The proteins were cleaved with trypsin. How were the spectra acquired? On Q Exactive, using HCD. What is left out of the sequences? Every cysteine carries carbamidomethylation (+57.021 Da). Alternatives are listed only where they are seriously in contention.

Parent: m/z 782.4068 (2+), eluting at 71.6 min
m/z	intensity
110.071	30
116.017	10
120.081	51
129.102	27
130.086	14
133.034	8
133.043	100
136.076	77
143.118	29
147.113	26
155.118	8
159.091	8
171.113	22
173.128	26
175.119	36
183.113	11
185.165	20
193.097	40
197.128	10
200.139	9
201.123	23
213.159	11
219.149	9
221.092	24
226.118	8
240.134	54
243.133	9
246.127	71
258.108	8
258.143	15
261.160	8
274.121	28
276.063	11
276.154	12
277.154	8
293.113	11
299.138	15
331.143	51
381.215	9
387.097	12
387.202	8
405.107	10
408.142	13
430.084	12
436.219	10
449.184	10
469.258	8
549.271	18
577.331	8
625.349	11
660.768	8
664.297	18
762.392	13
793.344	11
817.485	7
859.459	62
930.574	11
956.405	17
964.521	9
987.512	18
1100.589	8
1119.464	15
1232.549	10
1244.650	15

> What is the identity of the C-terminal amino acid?
R, arginine.

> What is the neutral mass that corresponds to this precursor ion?
1562.799 Da, the result of (m/z minus 1.00728) times 2.

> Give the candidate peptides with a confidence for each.
GYVGSIQPHGVFFR 0.99

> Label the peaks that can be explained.
110.071 -> immonium H | 120.081 -> immonium F | 136.076 -> immonium Y | 175.119 -> y1 | 193.097 -> a2 | 221.092 -> b2 | 240.134 -> int GSI-H2O | 258.143 -> int GSI | 469.258 -> y3 | 625.349 -> y5 | 762.392 -> y6 | 859.459 -> y7 | 987.512 -> y8 | 1100.589 -> y9 | 1244.650 -> y11
Likely interfering peptide: GLCLYYEDCIEK (2+), giving 147.113 -> y1 | 171.113 -> b2 | 276.154 -> y2 | 331.143 -> b3 | 549.271 -> y4 | 664.297 -> y5 | 793.344 -> y6 | 956.405 -> y7 | 1119.464 -> y8 | 1232.549 -> y9